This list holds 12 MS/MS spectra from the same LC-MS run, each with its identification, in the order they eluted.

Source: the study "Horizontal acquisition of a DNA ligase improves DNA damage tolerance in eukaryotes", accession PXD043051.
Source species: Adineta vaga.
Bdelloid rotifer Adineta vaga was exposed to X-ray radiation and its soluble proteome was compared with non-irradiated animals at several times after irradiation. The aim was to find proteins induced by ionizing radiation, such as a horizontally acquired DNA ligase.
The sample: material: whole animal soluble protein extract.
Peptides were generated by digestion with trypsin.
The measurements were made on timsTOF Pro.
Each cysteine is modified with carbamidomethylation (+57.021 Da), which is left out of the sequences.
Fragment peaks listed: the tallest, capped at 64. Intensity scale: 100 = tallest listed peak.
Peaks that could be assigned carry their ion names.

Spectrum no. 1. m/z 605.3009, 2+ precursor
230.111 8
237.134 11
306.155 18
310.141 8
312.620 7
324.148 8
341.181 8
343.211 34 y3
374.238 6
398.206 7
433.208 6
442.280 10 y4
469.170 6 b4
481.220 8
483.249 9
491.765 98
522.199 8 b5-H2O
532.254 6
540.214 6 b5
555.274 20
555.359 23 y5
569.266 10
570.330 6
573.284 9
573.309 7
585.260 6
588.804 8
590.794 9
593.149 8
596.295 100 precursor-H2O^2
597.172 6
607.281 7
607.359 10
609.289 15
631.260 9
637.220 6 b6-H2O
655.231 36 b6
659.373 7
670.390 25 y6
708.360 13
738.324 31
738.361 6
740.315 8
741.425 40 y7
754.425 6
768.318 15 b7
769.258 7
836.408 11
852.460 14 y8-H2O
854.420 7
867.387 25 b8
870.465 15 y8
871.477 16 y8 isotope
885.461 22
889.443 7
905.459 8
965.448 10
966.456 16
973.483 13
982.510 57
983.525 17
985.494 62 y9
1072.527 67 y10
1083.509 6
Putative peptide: HSDEADLVPAR (very high)
Calculated monoisotopic mass: 1208.5786 Da
Error: +7.2 ppm
Bonds covered: 8 of 10
Neutral mass: 1208.587 Da

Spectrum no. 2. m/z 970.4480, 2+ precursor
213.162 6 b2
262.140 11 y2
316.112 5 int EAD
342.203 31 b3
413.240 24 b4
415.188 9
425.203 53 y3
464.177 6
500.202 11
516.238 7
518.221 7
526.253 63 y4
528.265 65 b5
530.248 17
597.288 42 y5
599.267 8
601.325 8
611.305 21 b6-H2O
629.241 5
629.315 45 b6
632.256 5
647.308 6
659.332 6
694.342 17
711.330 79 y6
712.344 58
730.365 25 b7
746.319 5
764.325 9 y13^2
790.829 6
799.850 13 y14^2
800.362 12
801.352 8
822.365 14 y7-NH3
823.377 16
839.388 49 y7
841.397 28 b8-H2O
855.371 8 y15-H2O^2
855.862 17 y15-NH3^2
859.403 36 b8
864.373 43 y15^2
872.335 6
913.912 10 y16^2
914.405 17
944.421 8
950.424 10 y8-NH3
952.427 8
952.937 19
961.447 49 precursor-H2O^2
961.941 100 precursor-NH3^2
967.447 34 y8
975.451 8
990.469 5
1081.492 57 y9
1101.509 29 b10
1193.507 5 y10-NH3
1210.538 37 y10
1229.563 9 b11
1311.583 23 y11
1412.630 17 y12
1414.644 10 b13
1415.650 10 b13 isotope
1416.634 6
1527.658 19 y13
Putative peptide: IVEADTTENQQNATYDK (very high)
Calculated monoisotopic mass: 1938.8807 Da
Error: +0.4 ppm
Bonds covered: 15 of 16
Neutral mass: 1938.881 Da

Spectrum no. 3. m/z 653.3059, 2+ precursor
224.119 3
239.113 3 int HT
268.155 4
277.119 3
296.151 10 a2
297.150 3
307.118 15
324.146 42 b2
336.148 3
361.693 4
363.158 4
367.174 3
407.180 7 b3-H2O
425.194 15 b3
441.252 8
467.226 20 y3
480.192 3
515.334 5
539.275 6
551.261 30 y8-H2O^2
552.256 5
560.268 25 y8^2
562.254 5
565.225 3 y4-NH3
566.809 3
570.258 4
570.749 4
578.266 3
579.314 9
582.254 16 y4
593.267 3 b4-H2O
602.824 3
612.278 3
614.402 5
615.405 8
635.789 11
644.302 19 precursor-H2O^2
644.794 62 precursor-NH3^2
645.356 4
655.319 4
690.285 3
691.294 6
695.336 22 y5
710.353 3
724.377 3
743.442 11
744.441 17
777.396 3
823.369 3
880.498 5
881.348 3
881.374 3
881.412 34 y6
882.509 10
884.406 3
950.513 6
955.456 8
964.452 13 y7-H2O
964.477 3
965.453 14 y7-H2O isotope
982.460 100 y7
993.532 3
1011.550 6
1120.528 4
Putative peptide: WHTWIDYER (very high)
Calculated monoisotopic mass: 1304.5938 Da
Error: +2.6 ppm
Bonds covered: 6 of 8
Neutral mass: 1304.597 Da

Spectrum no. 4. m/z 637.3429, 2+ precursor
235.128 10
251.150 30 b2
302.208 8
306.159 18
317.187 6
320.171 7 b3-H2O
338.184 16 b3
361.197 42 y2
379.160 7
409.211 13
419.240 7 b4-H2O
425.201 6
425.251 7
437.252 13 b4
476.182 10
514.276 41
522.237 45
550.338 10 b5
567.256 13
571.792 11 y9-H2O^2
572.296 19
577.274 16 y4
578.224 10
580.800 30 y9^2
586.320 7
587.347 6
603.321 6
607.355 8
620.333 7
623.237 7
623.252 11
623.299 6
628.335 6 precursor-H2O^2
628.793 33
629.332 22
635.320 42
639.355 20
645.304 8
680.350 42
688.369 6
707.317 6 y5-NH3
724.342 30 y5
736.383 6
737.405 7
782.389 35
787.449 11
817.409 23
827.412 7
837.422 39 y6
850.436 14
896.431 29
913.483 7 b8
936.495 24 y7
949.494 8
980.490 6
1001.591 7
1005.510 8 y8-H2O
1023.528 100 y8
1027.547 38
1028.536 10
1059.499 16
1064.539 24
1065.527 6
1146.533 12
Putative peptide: IHSVIFTDWR (very high)
Calculated monoisotopic mass: 1272.6615 Da
Error: +7.6 ppm
Bonds covered: 7 of 9
Neutral mass: 1272.671 Da

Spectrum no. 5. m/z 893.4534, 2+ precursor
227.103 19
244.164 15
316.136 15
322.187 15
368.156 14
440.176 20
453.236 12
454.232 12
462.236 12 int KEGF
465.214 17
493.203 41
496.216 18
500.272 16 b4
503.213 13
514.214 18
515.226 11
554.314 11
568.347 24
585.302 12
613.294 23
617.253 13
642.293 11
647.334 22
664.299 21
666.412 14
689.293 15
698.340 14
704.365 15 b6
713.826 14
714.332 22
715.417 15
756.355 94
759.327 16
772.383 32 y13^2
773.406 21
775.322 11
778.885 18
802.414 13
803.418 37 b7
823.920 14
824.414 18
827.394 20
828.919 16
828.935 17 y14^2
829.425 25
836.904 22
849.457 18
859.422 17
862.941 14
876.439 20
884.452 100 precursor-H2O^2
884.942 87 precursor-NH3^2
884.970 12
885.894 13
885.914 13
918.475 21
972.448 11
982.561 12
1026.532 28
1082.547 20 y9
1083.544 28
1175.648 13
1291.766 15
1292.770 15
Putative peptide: ELKEGFVNYVEETTK (high)
Calculated monoisotopic mass: 1784.8832 Da
Error: +5.0 ppm
Bonds covered: 5 of 14
Neutral mass: 1784.892 Da
Likely interfering peptide: ADGSTANAAGLVPYYDAK [z=2] - b6 503.213, b7 617.253, y6 756.355, b9 759.327

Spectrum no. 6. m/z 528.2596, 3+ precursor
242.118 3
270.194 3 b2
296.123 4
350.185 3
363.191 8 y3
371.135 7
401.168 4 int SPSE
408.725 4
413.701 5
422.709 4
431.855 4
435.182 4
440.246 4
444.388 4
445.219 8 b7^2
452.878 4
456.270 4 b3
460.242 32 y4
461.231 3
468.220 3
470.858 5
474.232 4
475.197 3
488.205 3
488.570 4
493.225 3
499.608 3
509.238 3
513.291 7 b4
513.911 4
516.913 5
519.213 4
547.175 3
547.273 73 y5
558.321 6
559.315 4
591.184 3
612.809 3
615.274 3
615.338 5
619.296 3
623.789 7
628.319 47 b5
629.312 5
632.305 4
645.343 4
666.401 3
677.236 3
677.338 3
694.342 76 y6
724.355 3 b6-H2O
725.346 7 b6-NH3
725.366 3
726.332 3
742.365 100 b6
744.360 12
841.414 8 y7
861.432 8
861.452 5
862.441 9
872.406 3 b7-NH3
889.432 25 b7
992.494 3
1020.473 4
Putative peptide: RLWGDNFFSPSEK (very high)
Calculated monoisotopic mass: 1581.7576 Da
Error: -0.4 ppm
Bonds covered: 9 of 12
Neutral mass: 1581.757 Da

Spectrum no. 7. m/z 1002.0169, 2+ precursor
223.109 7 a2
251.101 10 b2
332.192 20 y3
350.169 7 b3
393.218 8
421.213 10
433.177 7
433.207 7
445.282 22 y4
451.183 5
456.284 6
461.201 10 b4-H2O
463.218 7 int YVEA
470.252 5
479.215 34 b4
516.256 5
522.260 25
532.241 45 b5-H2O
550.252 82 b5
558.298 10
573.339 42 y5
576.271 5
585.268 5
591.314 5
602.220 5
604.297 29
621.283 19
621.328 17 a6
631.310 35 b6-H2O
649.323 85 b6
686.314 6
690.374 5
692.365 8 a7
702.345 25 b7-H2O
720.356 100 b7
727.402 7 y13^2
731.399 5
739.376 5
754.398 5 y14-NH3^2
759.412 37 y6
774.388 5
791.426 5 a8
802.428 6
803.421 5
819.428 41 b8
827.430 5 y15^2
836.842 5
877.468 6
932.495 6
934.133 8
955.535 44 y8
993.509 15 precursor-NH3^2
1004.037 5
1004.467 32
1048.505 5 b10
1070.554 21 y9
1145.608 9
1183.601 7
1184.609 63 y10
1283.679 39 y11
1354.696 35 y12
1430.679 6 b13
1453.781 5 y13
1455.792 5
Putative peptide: SYVEAVAVNDPVWQLNAK (very high)
Calculated monoisotopic mass: 2002.0160 Da
Error: +1.6 ppm
Bonds covered: 13 of 17
Neutral mass: 2002.019 Da

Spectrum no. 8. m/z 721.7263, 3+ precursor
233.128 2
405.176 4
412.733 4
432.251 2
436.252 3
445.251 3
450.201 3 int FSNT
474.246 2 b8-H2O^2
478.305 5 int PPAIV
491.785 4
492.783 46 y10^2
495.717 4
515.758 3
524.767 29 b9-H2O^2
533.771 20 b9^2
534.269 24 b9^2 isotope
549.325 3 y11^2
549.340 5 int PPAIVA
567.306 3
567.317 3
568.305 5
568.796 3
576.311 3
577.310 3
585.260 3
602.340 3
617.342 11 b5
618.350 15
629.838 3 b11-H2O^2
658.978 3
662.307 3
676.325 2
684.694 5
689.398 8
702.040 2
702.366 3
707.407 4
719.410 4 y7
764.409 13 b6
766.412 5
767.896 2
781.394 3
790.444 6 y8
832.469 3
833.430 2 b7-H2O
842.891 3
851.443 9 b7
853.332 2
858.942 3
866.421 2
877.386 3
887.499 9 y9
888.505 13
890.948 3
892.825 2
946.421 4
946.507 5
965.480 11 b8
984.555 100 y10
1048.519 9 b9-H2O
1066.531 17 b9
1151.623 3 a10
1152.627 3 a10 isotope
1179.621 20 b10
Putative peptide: SRPYLFSNTLPPAIVASAMK (high)
Calculated monoisotopic mass: 2162.1558 Da
Error: +0.6 ppm
Bonds covered: 9 of 19
Neutral mass: 2162.157 Da

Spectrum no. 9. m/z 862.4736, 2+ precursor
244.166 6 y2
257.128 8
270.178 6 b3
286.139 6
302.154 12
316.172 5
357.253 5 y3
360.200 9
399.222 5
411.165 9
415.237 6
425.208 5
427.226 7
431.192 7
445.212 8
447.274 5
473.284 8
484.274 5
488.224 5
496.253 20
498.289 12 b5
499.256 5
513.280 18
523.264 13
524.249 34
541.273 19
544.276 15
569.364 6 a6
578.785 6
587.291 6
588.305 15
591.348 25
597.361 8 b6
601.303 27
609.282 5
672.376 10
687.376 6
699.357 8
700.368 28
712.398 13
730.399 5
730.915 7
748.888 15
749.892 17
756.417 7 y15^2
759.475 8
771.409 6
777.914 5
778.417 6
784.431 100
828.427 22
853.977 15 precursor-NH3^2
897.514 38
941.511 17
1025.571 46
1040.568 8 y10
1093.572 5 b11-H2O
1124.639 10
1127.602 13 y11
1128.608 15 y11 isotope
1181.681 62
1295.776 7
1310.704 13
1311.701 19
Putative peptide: VIGIDVSADQIANAIPK (high)
Calculated monoisotopic mass: 1722.9516 Da
Error: -11.0 ppm
Bonds covered: 7 of 16
Neutral mass: 1722.933 Da

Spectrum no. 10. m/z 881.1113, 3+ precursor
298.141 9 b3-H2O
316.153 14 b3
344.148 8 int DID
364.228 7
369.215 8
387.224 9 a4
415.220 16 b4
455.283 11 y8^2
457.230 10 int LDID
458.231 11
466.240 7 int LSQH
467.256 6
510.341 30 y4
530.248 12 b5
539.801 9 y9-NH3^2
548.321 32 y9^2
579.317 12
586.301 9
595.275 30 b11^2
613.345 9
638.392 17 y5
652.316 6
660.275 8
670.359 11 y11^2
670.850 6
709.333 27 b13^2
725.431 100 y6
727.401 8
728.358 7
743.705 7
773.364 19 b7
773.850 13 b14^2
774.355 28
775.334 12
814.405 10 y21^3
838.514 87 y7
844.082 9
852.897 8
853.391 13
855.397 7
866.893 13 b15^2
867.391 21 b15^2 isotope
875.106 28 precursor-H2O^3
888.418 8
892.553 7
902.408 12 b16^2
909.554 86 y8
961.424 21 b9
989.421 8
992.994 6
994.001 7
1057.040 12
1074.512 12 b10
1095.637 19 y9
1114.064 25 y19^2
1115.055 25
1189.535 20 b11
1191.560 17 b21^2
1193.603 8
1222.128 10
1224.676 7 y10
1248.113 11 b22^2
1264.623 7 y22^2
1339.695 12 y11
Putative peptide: LSDVDKDGMLDIDEWALSQHLIK (very high)
Calculated monoisotopic mass: 2640.3105 Da
Error: +0.6 ppm
Bonds covered: 19 of 22
Neutral mass: 2640.312 Da

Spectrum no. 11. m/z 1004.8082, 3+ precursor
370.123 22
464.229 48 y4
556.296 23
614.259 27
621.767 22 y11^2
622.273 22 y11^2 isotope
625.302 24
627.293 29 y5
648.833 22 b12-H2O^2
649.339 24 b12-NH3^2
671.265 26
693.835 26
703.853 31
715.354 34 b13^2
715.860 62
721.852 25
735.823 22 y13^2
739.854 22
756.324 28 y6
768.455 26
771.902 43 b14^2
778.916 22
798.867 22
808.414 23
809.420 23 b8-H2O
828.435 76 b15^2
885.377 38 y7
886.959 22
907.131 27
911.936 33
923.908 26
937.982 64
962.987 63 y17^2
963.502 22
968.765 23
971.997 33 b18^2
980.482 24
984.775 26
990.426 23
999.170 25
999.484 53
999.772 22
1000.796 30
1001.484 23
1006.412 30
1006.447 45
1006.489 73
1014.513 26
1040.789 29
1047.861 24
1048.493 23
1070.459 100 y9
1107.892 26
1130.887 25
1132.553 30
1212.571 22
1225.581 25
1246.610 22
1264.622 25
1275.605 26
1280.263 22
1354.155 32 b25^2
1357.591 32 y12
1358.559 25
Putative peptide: KQAVVDGETCLLDILDTAGQEEYSAMR (high)
Calculated monoisotopic mass: 3011.4216 Da
Error: -6.2 ppm
Bonds covered: 11 of 26
Neutral mass: 3011.403 Da

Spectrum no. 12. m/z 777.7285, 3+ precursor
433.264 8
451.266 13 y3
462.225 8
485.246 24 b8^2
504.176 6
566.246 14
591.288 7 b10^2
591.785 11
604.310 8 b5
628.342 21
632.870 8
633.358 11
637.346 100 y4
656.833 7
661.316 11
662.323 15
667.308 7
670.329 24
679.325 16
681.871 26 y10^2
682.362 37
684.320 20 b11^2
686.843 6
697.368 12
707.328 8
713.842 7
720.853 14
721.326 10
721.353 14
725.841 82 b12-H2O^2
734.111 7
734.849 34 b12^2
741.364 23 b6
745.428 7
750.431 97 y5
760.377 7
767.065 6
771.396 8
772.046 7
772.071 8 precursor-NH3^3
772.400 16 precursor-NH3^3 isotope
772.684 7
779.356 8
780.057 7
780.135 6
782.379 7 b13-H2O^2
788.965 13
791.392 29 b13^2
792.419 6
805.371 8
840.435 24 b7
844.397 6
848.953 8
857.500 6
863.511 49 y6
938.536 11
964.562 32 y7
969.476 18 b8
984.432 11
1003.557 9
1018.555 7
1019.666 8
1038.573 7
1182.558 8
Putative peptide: (-17.03)-QIIEHHVEPDWTLLWYLR (high)
Calculated monoisotopic mass: 2330.1848 Da
Error: -9.1 ppm
Bonds covered: 10 of 17
Neutral mass: 2330.164 Da